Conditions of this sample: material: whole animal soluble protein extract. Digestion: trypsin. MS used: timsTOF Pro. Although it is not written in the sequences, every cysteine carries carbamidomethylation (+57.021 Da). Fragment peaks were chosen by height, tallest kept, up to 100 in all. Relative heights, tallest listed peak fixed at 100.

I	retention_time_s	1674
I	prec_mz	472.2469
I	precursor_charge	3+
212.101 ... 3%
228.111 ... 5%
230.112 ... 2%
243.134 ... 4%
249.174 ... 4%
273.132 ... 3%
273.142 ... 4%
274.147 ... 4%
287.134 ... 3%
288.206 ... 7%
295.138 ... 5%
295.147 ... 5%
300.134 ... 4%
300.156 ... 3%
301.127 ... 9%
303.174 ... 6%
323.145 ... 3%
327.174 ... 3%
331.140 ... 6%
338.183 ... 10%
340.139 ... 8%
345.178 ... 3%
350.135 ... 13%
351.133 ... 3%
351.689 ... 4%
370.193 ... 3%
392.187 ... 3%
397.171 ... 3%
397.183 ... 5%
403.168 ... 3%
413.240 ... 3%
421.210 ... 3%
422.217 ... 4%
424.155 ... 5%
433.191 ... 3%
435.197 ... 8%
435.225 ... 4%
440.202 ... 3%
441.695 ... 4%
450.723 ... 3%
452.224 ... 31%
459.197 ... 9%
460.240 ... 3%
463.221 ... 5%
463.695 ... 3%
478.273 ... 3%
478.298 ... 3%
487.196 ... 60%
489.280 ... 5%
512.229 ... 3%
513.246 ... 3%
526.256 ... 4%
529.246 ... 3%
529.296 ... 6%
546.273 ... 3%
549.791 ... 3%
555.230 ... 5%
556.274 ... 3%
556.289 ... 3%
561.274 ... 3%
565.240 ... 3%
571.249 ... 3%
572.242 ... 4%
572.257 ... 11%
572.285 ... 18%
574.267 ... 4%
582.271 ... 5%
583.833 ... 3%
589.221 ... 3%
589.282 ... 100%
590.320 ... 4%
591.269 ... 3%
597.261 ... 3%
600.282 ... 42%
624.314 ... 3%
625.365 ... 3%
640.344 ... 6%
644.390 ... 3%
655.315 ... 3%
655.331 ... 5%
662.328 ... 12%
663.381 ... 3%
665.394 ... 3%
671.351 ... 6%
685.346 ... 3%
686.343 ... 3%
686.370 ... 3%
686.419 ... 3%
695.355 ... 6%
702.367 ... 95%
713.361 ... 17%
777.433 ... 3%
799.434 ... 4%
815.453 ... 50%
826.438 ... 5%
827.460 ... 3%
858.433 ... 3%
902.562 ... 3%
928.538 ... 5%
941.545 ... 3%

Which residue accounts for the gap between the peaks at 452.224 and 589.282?
Gap of 137.058 observed, consistent with residue mass 137.059 for histidine (H).

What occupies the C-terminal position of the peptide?
Arginine [R].

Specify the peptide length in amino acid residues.
Residues: 11.

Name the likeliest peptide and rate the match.
1. HYGEIIIHNYR (0.99)

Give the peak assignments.
ion	m/z
y2	338.183
y3	452.224
y4	589.282
y4 2+	295.147
y5	702.367
y5 2+	351.689
y6	815.453
y7	928.538
y8 2+	529.296
b2	301.127
b4	487.196
b5	600.282
b6	713.361
b7	826.438
y3-NH3	435.197
y4-NH3	572.257
y5-NH3	685.346
b3-H2O	340.139
b5-H2O	582.271
b6-H2O	695.355
a2	273.132
a4	459.197
a5	572.285
EI internal	243.134
GEI internal	300.156
YGE internal	350.135
GEII internal	413.240
YGEI internal	463.221

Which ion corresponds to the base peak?
You are looking at y4 at m/z 589.282, which corresponds to the last 4 residues (HNYR), charge 1+.

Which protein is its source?
Fibronectin type-III domain-containing protein (EDS130_LOCUS830, A0A813N089, Adineta ricciae), residues 1039 to 1049; the same sequence is also encoded elsewhere (other genes: 1).

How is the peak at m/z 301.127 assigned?
m/z 301.127 = b2; the first 2 residues (HY), charge 1+.